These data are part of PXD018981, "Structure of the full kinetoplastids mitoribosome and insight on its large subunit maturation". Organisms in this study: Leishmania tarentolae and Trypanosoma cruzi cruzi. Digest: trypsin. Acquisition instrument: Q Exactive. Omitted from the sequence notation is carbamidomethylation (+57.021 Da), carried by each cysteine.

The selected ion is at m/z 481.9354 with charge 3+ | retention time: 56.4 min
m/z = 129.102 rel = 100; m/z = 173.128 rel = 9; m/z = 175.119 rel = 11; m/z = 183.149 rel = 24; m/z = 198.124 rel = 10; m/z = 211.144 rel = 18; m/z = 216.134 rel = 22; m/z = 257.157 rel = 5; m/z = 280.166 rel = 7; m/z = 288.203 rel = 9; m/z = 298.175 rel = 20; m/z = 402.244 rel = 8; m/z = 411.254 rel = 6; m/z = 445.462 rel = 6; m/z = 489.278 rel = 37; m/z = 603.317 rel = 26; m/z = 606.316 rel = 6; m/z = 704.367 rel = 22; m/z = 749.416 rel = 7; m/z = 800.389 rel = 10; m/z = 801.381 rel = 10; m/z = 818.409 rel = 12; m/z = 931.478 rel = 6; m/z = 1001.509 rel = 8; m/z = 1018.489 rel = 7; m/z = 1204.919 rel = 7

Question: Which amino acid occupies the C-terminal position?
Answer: R (arginine).

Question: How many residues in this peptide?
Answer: Its length is 13 residues.

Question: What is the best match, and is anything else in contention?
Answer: SKPLSLNTNSNLR
Match probability: 0.98

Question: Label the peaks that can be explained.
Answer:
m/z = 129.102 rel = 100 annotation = ?; m/z = 173.128 rel = 9 annotation = ?; m/z = 175.119 rel = 11 annotation = y1; m/z = 183.149 rel = 24 annotation = int. PL-28; m/z = 198.124 rel = 10 annotation = b2-18; m/z = 211.144 rel = 18 annotation = int. PL; m/z = 216.134 rel = 22 annotation = b2; m/z = 257.157 rel = 5 annotation = b5^2; m/z = 280.166 rel = 7 annotation = int. PLS-18; m/z = 288.203 rel = 9 annotation = y2; m/z = 298.175 rel = 20 annotation = int. PLS; m/z = 402.244 rel = 8 annotation = y3; m/z = 411.254 rel = 6 annotation = ?; m/z = 445.462 rel = 6 annotation = ?; m/z = 489.278 rel = 37 annotation = y4; m/z = 603.317 rel = 26 annotation = y5; m/z = 606.316 rel = 6 annotation = y11-17^2; m/z = 704.367 rel = 22 annotation = y6; m/z = 749.416 rel = 7 annotation = ?; m/z = 800.389 rel = 10 annotation = y7-18; m/z = 801.381 rel = 10 annotation = y7-17; m/z = 818.409 rel = 12 annotation = y7; m/z = 931.478 rel = 6 annotation = ?; m/z = 1001.509 rel = 8 annotation = y9-17; m/z = 1018.489 rel = 7 annotation = ?; m/z = 1204.919 rel = 7 annotation = ?

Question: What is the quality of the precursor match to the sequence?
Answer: theoretical_mz=481.9353; error=+0.2 ppm.

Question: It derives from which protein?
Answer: Uncharacterized protein (ECC02_004773, A0A7J6Y819, Trypanosoma cruzi), residues 507 to 519; number of other genes with the same peptide: 3.

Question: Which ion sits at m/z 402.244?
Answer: The peak at m/z 402.244 is y3: the last 3 residues (NLR), charge 1+.